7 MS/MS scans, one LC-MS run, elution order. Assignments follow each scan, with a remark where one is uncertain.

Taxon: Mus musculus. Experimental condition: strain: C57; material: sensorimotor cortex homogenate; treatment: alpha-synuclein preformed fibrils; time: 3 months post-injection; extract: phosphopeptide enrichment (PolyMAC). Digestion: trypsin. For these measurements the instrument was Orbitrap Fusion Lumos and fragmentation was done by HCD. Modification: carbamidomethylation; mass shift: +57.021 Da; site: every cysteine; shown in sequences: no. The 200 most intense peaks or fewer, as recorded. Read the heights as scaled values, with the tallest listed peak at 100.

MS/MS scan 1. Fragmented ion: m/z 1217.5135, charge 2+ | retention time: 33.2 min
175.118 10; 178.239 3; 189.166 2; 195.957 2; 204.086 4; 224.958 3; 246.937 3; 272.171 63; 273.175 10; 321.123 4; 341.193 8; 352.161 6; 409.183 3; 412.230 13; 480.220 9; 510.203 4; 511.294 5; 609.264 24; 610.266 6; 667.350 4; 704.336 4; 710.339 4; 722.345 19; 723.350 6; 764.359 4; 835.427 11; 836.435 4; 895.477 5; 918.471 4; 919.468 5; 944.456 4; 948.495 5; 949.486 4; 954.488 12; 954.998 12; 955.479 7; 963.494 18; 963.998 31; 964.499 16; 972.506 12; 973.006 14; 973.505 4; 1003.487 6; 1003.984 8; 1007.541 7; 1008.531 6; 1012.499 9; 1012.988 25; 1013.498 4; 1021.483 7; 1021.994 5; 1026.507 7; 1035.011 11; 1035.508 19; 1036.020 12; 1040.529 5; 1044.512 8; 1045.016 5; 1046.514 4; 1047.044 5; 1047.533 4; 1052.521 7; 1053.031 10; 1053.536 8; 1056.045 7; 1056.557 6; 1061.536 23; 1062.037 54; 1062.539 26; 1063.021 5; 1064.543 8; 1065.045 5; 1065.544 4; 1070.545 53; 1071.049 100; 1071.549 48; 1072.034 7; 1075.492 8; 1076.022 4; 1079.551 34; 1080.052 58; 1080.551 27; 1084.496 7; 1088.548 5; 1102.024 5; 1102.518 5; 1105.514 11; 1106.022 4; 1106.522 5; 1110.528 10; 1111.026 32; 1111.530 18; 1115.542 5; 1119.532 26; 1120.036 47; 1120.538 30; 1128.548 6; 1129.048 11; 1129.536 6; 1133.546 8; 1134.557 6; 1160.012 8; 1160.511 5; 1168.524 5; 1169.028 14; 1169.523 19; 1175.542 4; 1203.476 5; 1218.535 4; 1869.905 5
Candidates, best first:
#1 VDHGAEIITQS(+79.97)PS(+79.97)RSSVAS(+79.97)PR, 35%
#2 VDHGAEIITQS(+79.97)PSRSS(+79.97)VAS(+79.97)PR, 30%
#3 VDHGAEIITQS(+79.97)PSRS(+79.97)SVAS(+79.97)PR, 25%
Positional isomers that this scan does not fully resolve.
Fragment ions for the first candidate:
175.118,y1
272.171,y2
273.175,y2 M+1
341.193,y3-H3PO4
352.161,b3
409.183,b4
412.230,y4-H3PO4
480.220,b5
510.203,y4
511.294,y5-H3PO4
609.264,b6
610.266,b6 M+1
704.336,b7-H2O
722.345,b7
723.350,b7 M+1
835.427,b8
836.435,b8 M+1
918.471,b9-H2O
1046.514,b10-H2O
1064.543,b10
1065.544,b10 M+1
1105.514,y10-H3PO4
1106.522,y10-H3PO4 M+1
1133.546,b11-H3PO4
1134.557,b11-H3PO4 M+1
1168.524,precursor-H3PO4++
1169.028,precursor-H3PO4++ M+1
1169.523,precursor-H3PO4++ M+2
1203.476,y10

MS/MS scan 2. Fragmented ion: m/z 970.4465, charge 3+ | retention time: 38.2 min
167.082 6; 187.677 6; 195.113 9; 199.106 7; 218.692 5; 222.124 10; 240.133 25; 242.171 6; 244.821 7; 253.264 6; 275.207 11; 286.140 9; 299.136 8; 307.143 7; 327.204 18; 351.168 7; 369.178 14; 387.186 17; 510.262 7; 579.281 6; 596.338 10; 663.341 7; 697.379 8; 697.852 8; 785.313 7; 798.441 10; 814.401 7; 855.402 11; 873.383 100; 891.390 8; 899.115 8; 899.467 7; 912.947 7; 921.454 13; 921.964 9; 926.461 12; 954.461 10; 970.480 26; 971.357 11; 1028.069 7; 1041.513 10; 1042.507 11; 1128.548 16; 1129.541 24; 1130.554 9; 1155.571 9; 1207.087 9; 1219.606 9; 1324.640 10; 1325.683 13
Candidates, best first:
#1 EKEPTKPLES(+79.97)PTS(+79.97)PVSNETTSSFKK picked at isotope +1, 50%
#2 EKEPTKPLESPT(+79.97)S(+79.97)PVSNETTSSFKK picked at isotope +1, 10%
#3 EKEPTKPLES(+79.97)PT(+79.97)SPVSNETTSSFKK picked at isotope +1, 10%
#4 EKEPT(+79.97)KPLESPTS(+79.97)PVSNETTSSFKK picked at isotope +1, 5%
#5 another sequence or form, 25%
Positional isomers that this scan does not fully resolve.
Fragment ions for the first candidate:
240.133,b2-H2O
275.207,y2
369.178,b3-H2O
387.186,b3
596.338,y5
697.379,y6
798.441,y7
1041.513,y9
1042.507,y9 M+1
1128.548,y10

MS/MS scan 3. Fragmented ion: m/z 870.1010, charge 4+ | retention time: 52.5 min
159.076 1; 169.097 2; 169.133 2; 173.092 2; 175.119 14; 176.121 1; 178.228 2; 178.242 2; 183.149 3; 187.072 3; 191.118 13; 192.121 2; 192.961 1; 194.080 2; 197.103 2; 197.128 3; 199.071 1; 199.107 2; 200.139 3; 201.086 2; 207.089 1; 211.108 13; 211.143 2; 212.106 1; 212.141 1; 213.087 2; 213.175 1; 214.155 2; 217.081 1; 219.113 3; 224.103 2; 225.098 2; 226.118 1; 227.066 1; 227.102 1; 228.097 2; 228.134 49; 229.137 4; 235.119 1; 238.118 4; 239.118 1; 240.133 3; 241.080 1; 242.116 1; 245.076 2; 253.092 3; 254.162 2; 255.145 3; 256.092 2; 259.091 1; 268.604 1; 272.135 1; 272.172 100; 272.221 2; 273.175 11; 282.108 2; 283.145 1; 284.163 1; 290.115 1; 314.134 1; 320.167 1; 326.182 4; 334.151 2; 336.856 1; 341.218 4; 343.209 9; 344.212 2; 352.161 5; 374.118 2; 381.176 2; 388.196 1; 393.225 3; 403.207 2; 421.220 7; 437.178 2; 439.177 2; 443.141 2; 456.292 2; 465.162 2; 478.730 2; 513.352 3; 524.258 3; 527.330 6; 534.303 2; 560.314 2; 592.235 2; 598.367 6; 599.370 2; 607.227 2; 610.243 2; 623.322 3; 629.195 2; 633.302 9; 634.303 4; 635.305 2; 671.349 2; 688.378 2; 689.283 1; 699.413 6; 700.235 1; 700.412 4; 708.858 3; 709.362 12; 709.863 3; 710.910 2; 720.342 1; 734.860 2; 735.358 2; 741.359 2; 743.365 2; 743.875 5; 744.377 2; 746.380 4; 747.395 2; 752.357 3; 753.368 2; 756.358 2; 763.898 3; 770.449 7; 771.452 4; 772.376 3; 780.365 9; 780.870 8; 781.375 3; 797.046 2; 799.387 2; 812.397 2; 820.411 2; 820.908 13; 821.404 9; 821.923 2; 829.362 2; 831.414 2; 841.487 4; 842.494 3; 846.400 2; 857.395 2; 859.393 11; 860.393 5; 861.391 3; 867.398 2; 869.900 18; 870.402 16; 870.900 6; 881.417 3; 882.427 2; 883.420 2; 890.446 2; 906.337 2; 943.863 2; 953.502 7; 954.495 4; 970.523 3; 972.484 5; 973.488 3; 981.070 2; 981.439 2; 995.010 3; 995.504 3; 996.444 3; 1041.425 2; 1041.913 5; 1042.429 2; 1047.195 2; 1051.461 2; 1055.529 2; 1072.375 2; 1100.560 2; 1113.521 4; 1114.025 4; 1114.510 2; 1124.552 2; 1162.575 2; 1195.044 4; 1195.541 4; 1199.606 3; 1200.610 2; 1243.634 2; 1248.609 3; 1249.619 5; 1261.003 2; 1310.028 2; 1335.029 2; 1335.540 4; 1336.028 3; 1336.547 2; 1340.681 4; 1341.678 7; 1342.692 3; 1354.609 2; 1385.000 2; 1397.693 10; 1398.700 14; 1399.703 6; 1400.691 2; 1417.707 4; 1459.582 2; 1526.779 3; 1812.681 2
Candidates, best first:
#1 VQIPVSHPDPEPVS(+79.97)DNEDDSY(+79.97)DEEVHDPR picked at isotope +1, 30%
#2 VQIPVSHPDPEPVS(+79.97)DNEDDS(+79.97)YDEEVHDPR picked at isotope +1, 25%
#3 VQIPVSHPDPEPVSDNEDDS(+79.97)Y(+79.97)DEEVHDPR picked at isotope +1, 15%
#4 VQIPVS(+79.97)HPDPEPVS(+79.97)DNEDDSYDEEVHDPR picked at isotope +1, 10%
#5 another sequence or form, 20%
Positional isomers that this scan does not fully resolve.
Fragment ions for the first candidate:
175.119,y1
176.121,y1 M+1
200.139,a2
211.108,b2-NH3
228.134,b2
229.137,b2 M+1
254.162,y2-H2O
255.145,y2-NH3
272.172,y2
273.175,y2 M+1
341.218,b3
352.161,VHD internal
374.118,DEE internal
421.220,PVSH internal
437.178,SHPD internal
524.258,y4
623.322,y5
633.302,PVSHPD internal
634.303,PVSHPD internal M+1
635.305,PDPEPV internal
881.417,y7
882.427,y7 M+1
996.444,y8
1199.606,b11
1200.610,b11 M+1

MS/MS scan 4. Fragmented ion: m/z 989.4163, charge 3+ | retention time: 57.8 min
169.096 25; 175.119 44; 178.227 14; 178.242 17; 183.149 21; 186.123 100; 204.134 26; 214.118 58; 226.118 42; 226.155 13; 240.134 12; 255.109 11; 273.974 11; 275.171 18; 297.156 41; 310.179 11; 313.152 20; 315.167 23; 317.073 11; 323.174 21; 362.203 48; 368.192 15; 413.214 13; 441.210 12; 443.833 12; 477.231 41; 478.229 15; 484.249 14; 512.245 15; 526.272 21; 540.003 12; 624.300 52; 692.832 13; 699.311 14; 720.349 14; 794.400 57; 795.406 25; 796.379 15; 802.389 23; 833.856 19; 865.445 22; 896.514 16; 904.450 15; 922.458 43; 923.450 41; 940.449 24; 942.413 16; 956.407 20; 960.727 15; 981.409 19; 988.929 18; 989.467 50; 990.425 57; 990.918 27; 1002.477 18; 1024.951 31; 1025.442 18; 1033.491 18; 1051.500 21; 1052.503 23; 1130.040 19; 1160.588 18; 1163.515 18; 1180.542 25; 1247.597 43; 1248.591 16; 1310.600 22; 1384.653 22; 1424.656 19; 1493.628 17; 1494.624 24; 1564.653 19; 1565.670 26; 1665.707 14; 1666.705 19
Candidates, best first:
#1 APQSGAPLPS(+79.97)S(+79.97)GN(+0.98)EQHSSASIFEHVDR, 55%
#2 APQSGAPLPS(+79.97)S(+79.97)GNEQ(+0.98)HSSASIFEHVDR, 20%
#3 APQSGAPLPS(+79.97)S(+79.97)GNEQHSSASIFEHVDR picked at isotope +1, 15%
Either deamidation, or the instrument picked a heavier isotope.
Fragment ions for the first candidate:
169.096,b2
175.119,y1
226.118,GAP internal
297.156,b3
313.152,PQS internal
413.214,a5
441.210,b5
477.231,SIFE internal
484.249,a6
512.245,b6
526.272,y4
624.300,y11++
692.832,y12++
802.389,y6
1160.588,y10
1247.597,y11
1248.591,y11 M+1
1384.653,y12

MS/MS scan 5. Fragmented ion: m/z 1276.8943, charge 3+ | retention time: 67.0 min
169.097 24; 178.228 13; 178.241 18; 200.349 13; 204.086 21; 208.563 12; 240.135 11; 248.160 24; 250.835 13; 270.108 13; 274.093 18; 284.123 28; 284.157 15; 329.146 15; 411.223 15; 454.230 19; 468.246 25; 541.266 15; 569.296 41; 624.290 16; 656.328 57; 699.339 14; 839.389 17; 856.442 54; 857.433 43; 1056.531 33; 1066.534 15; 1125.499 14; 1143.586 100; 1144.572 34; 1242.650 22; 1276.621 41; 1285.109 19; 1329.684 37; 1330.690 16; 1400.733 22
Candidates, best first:
#1 SPVQEASS(+79.97)ATDTDTNSQEDPADTASVSSLSLSTGYTK picked at isotope +1, 20%
#2 SPVQEASSATDTDTNS(+79.97)QEDPADTASVSSLSLSTGYTK picked at isotope +1, 20%
#3 SPVQEAS(+79.97)SATDTDTNSQEDPADTASVSSLSLSTGYTK picked at isotope +1, 15%
#4 SPVQEASSATDT(+79.97)DTNSQEDPADTASVSSLSLSTGYTK picked at isotope +1, 10%
#5 another sequence or form, 35%
Positional isomers that this scan does not fully resolve.
Fragment ions for the first candidate:
169.097,PA internal
248.160,y2
284.123,DPA internal
284.157,b3
329.146,QEA internal
411.223,y3
454.230,PVQE internal
468.246,y4
541.266,b5
569.296,y5
656.328,y6
699.339,b7
839.389,b9-H3PO4
856.442,y8
1143.586,y11
1242.650,y12
1329.684,y13
1330.690,y13 M+1
1400.733,y14

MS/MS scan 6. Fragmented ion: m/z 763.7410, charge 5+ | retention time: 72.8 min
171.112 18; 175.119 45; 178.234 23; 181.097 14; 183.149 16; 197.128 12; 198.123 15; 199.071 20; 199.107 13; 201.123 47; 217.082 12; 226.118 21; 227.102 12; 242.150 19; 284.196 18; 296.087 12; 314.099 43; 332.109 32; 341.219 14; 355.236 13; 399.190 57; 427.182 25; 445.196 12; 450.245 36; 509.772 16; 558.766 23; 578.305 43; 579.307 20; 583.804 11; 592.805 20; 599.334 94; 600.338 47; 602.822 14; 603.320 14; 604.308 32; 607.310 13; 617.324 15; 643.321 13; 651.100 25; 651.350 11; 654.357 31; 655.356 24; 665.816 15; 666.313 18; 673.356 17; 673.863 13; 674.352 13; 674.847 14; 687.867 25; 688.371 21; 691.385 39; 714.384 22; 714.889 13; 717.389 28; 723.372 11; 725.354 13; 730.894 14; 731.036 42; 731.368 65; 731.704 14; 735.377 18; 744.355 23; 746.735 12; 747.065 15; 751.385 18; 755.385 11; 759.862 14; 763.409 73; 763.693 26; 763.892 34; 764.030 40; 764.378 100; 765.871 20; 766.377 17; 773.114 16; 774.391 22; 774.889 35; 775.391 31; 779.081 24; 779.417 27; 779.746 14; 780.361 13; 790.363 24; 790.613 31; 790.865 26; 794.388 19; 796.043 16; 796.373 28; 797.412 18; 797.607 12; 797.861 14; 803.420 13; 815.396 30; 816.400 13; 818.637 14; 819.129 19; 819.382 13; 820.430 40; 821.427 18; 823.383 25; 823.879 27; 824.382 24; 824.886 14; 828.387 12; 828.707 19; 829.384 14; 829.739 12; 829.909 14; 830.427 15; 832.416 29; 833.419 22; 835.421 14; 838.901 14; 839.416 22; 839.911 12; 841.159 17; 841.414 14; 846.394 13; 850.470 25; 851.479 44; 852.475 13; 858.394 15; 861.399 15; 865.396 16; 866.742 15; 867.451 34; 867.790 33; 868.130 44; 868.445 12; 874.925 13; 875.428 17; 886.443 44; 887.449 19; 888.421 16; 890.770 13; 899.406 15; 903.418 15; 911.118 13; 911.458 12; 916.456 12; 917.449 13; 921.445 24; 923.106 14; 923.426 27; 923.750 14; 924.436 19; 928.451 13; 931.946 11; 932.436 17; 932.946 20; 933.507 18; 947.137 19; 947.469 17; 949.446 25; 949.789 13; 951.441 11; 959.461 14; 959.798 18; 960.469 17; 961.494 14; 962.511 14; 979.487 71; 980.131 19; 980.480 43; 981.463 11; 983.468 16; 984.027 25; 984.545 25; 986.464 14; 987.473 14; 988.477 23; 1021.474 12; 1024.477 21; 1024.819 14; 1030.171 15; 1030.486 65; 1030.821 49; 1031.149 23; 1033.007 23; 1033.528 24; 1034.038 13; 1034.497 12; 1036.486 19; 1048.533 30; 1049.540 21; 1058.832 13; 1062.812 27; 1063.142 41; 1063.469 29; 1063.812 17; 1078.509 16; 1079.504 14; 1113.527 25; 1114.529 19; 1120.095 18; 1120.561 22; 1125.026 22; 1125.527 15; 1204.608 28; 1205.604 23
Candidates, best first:
#1 ESDILS(+79.97)DEDEDFHHPLKQGS(+79.97)PTKDIEIQFQR picked at isotope +1, 65%
#2 ES(+79.97)DILSDEDEDFHHPLKQGS(+79.97)PTKDIEIQFQR picked at isotope +1, 10%
#3 ESDILSDEDEDFHHPLKQGS(+79.97)PT(+79.97)KDIEIQFQR picked at isotope +1, 5%
#4 another sequence or form, 20%
Positional isomers that this scan does not fully resolve.
Fragment ions for the first candidate:
175.119,y1
199.071,b2-H2O
217.082,b2
314.099,b3-H2O
332.109,b3
427.182,b4-H2O
445.196,b4
450.245,y3
578.305,y4
579.307,y4 M+1
687.867,y11++
688.371,y11++ M+1
691.385,y5
790.865,y13-H2O++
820.430,y6
821.427,y6 M+1
933.507,y7
984.027,y17-H3PO4++
1030.486,y25+++
1030.821,y25+++ M+1
1031.149,y25+++ M+2
1033.007,y17++
1048.533,y8
1049.540,y8 M+1

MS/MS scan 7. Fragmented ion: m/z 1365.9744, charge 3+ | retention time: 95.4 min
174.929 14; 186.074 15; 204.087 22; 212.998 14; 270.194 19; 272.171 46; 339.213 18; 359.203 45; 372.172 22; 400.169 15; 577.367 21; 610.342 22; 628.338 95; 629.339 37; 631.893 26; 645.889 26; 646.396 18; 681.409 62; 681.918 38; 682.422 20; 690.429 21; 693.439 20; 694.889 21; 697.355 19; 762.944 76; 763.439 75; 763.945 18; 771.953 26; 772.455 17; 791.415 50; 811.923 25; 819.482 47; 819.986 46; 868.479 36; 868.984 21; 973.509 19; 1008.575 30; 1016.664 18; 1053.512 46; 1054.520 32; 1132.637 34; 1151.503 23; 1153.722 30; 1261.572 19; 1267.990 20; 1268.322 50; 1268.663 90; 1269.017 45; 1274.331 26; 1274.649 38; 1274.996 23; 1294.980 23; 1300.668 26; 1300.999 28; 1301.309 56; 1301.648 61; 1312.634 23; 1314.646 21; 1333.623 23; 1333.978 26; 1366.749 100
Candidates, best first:
#1 RLS(+79.97)LQLPILHHAYLPSIGGVDASCVS(+79.97)PCVS(+79.97)PTASPR, 70%
#2 RLS(+79.97)LQLPILHHAYLPSIGGVDAS(+79.97)CVSPCVS(+79.97)PTASPR, 10%
#3 RLS(+79.97)LQLPILHHAYLPS(+79.97)IGGVDASCVSPCVS(+79.97)PTASPR, 5%
Positional isomers that this scan does not fully resolve.
Fragment ions for the first candidate:
270.194,b2
272.171,y2
339.213,b3-H3PO4
359.203,y3
577.367,b10-H3PO4++
610.342,y6-H2O
628.338,y6
629.339,y6 M+1
645.889,b11-H3PO4++
646.396,b11-H3PO4++ M+1
681.409,b12-H3PO4++
693.439,b6-H3PO4
694.889,b11++
697.355,y7-H3PO4
762.944,b13-H3PO4++
763.439,b13-H3PO4++ M+1
763.945,b13-H3PO4++ M+2
791.415,b6
811.923,b13++
819.482,b14-H3PO4++
819.986,b14-H3PO4++ M+1
868.479,b14++
868.984,b14++ M+1
1016.664,b9-H3PO4
1053.512,y10-H3PO4
1054.520,y10-H3PO4 M+1
1151.503,y10
1153.722,b10-H3PO4